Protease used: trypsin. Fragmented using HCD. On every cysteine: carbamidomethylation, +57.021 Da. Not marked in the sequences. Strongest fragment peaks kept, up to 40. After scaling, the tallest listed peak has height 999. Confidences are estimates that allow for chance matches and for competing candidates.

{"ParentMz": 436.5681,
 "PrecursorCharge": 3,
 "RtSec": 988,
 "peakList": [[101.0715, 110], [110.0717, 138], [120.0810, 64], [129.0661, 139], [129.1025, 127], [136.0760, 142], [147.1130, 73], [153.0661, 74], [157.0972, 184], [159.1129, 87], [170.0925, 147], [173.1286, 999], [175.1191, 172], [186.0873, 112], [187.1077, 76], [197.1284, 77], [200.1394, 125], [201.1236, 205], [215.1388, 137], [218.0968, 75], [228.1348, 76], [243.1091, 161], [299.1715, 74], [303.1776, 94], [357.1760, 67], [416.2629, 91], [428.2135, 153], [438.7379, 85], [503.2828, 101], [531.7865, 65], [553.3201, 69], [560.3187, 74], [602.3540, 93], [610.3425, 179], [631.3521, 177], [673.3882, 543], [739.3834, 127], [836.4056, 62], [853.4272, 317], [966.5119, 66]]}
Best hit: VGANINEGHLQR, secure
Modifications: none | Molecular formula: C54H90N20O18 | Calculated monoisotopic mass: 1306.6742 Da | Bonds covered: 10 of 11 | Precursor neutral mass: 1306.682 Da
Identified fragments: y(7) 853.4272, b(2) 157.0972, y(5) 610.3425, y(1) 175.1191, internal GAN 243.1091, immonium H 110.0717, y(6) 739.3834, a(2) 129.1025, a(3) 200.1394, immonium Q 101.0715, y(2) 303.1776, y(3) 416.2629, b(3) 228.1348, internal ANI 299.1715, y(4) 553.3201, internal INE 357.1760, y(8) 966.5119, y(7)-NH3 836.4056